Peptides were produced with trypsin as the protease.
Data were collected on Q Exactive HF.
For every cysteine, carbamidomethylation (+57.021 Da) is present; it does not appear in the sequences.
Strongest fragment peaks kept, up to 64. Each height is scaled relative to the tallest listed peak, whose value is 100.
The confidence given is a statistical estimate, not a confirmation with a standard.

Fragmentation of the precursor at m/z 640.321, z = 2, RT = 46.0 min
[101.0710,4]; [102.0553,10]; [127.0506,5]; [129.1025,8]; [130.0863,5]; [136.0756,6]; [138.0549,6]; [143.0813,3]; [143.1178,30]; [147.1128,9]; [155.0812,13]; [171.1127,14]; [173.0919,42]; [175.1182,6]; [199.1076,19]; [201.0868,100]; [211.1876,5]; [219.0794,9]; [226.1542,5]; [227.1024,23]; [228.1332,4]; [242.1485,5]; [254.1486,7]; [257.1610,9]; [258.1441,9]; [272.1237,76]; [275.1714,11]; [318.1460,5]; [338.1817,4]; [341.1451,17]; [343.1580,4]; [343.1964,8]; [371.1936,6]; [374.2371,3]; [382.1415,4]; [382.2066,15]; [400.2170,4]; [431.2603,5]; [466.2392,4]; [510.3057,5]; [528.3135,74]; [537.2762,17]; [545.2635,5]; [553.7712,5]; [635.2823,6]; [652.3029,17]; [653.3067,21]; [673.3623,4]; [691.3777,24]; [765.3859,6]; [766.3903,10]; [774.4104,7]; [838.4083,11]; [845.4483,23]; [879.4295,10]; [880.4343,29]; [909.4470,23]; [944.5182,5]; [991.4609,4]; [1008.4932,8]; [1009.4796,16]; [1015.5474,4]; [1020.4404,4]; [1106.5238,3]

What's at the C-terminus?
Lysine, symbol K.

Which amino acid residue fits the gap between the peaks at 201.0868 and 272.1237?
Taking the difference yields 71.0369, in agreement with alanine (A), residue mass 71.0371.

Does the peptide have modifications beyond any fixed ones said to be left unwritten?
Yes. Reportable: oxidation on M6.

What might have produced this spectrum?
AEAVAM[Oxidation]YPGVQK
Estimated probability: 99%
Alternative assignments: -

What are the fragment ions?
y1 at 147.1128; y2 at 275.1714; y3 at 374.2371; y4 at 431.2603; y5 at 528.3135; y6 at 691.3777; y7 at 838.4083; y8 at 909.4470; b2 at 201.0868; b3 at 272.1237; b4 at 371.1936; y1-H2O at 129.1025; y1-NH3 at 130.0863; y2-H2O at 257.1610; y2-NH3 at 258.1441; y7-CH4SO at 774.4104; y8-CH4SO at 845.4483; y9-CH4SO at 944.5182; y10-CH4SO at 1015.5474; a2 at 173.0919; a4 at 343.1964; int(AV-CO) at 143.1178; int(PG) at 155.0812; int(AV) at 171.1127; int(AM[Oxidation]) at 219.0794; int(VQ) at 228.1332; int(AVA) at 242.1485; int(PGV) at 254.1486; int(VAM[Oxidation]) at 318.1460; int(AM[Oxidation]Y) at 382.1415; int(PGVQ) at 382.2066; immonium Q at 101.0710; immonium E at 102.0553; immonium Y at 136.0756

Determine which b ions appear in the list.
b2, b3 and b4.